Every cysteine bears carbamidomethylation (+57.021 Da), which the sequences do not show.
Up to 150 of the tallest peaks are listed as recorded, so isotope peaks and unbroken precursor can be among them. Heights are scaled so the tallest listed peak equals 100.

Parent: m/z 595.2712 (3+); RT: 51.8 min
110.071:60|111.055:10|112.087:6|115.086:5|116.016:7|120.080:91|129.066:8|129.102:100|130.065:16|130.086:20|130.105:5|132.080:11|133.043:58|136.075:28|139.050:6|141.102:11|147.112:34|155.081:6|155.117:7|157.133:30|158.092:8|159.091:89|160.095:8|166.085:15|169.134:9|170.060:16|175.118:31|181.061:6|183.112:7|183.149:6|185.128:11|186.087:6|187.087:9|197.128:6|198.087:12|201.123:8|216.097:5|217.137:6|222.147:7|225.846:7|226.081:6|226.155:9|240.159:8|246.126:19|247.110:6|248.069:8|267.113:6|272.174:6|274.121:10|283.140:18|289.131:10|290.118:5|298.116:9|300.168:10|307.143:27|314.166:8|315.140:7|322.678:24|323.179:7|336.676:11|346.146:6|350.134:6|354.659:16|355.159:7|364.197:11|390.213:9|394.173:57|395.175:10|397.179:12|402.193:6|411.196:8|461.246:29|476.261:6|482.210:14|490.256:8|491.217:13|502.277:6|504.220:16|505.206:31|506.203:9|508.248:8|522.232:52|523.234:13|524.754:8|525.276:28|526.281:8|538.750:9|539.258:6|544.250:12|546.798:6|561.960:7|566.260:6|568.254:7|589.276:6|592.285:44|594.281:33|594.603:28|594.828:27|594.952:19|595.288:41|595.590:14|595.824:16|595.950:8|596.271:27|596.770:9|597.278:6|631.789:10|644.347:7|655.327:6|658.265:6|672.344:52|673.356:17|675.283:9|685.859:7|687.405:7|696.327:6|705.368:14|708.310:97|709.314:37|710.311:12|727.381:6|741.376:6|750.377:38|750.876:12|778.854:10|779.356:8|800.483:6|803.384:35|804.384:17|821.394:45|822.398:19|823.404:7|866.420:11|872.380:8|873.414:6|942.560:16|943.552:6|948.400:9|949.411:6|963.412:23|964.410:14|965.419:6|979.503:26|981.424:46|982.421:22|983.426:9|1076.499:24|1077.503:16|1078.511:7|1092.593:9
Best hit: KPGQNFMCLWQSCK
Posterior probability: 99%
Not ruled out: n/a
Molecular formula: C77H118N22O21S3 | Precursor error: -4.8 ppm | Intensity explained: 56% | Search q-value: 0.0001 | From protein: AT-rich interactive domain-containing protein 2 (ARID2, Q68CP9) | Species: Homo sapiens
Marked peaks: 120.080: imm F, 129.102: y1-H2O, 130.086: y1-NH3, 130.105: y1-H2O isotope, 133.043: imm C(cam), 147.112: y1, 155.081: internal-PG, 158.092: internal-GQ-CO, 159.091: imm W, 160.095: imm W isotope, 186.087: internal-GQ, 198.087: internal-QS-H2O, 216.097: internal-QS, 226.155: b2, 246.126: internal-CL-CO, 248.069: internal-SC, 272.174: internal-LW-CO, 274.121: internal-CL, 283.140: internal-PGQ, 289.131: y2-H2O, 290.118: y2-NH3, 300.168: internal-LW, 307.143: y2, 336.676: b6^2, 346.146: y5-NH3^2, 354.659: y5^2, 355.159: y5^2 isotope, 394.173: y3, 395.175: y3 isotope, 397.179: internal-PGQN, 402.193: b7^2, 411.196: y6^2, 482.210: b8^2, 491.217: y7^2, 504.220: y4-H2O, 505.206: y4-NH3, 508.248: b5-NH3, 522.232: y4, 523.234: y4 isotope, 525.276: b5, 526.281: b5 isotope, 538.750: b9^2, 544.250: internal-PGQNF, 631.789: b10^2, 644.347: a6, 672.344: b6, 708.310: y5, 709.314: y5 isotope, 710.311: y5 2nd isotope, 803.384: b7, 804.384: b7 isotope, 821.394: y6, 822.398: y6 isotope, 823.404: y6 2nd isotope, 963.412: b8, 964.410: b8 isotope, 965.419: b8 2nd isotope, 981.424: y7, 982.421: y7 isotope, 983.426: y7 2nd isotope, 1076.499: b9, 1077.503: b9 isotope, 1078.511: b9 2nd isotope

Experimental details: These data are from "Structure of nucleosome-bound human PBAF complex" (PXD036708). Organism(s): Homo sapiens. Conditions of this sample: strain: Expi293F; material: purified recombinant PBAF complex bound to acetylated nucleosome; treatment: DSS cross-linking with ADP-BeF3. The protease used was trypsin. Precursors were fragmented using HCD; instrument: Q Exactive.